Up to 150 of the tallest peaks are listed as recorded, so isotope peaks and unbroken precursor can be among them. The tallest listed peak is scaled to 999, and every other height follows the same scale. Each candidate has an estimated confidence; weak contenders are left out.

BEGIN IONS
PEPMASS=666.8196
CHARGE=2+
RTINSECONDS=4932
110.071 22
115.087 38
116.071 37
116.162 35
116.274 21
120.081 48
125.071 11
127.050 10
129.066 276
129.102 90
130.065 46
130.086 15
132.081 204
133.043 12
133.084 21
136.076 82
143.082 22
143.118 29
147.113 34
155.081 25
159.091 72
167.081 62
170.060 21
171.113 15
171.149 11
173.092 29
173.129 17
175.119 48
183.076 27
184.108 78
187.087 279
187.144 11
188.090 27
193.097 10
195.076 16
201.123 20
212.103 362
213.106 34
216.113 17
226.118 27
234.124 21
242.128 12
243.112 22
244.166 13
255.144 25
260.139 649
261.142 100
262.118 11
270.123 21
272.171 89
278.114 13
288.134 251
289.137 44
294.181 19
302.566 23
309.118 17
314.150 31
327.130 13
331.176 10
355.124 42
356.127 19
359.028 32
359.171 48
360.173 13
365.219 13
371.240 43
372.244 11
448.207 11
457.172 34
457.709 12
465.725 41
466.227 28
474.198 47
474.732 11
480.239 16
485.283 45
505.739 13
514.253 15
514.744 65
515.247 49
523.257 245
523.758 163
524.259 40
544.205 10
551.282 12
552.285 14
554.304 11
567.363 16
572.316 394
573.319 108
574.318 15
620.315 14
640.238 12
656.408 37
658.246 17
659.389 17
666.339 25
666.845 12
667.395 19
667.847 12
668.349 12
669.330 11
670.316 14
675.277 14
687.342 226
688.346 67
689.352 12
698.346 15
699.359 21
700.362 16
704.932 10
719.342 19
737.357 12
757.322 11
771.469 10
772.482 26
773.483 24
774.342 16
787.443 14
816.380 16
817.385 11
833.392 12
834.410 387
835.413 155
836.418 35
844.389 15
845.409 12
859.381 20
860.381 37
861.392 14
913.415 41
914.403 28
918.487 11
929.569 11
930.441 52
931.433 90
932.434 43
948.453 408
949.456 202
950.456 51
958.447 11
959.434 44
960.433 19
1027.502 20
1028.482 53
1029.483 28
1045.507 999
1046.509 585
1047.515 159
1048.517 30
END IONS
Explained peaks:
- 116.071: y1 +P
- 272.171: y2 +R
- 371.240: y3 +V
- 485.283: y4 +N
- 572.316: y5 +S
- 687.342: y6 +D
- 834.410: y7 +F
- 948.453: y8 +N
- 474.732: y8++
- 1045.507: y9 +P
- 523.257: y9++
- 288.134: b2 +TW
- 255.144: y2-NH3
- 554.304: y5-H2O
- 669.330: y6-H2O
- 670.316: y6-NH3
- 930.441: y8-H2O
- 931.433: y8-NH3
- 465.725: y8-H2O++
- 1027.502: y9-H2O
- 1028.482: y9-NH3
- 514.253: y9-H2O++
- 514.744: y9-NH3++
- 270.123: b2-H2O
- 260.139: a2
- 184.108: PN-CO internal
- 212.103: PN internal
- 234.124: NF-CO internal
- 262.118: NF internal
- 359.171: PNF internal
- 474.198: PNFD internal
- 675.277: PNFDSN internal
- 120.081: Imm-F
- 159.091: Imm-W
- 213.106: PN internal M+1
- 261.142: a2 M+1
- 289.137: b2 M+1
- 360.173: PNF internal M+1
- 372.244: y3 M+1
- 466.227: y8-H2O++ M+1
- 515.247: y9-NH3++ M+1
- 523.758: y9++ M+1
- 524.259: y9++ M+2
- 573.319: y5 M+1
- 574.318: y5 M+2
- 688.346: y6 M+1
- 689.352: y6 M+2
- 835.413: y7 M+1
- 836.418: y7 M+2
- 932.434: y8-NH3 M+1
- 949.456: y8 M+1
- 950.456: y8 M+2
- 1029.483: y9-NH3 M+1
- 1046.509: y9 M+1
- 1047.515: y9 M+2
- 1048.517: y9 M+3
Likeliest peptide: TWPNFDSNVRP
Est. probability: 99%
Elemental formula: C60H85N17O18
Calculated monoisotopic mass: 1331.6258 Da
Share of listed intensity explained: 72%
Cleavages seen: 9 of 10
Order taken from the database: T1-W2

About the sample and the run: Species sampled: Tenebrio molitor. Gonad proteins digested to peptides; EASY-nLC 1200 with C18 trap and 15 cm analytical column, 120-min gradient, Q Exactive HF, data-dependent acquisition. Sample conditions: material: ovary; time: 1 days post-eclosion. Protease for the digest: trypsin. The instrument in this experiment was Q Exactive HF; ions were fragmented by HCD.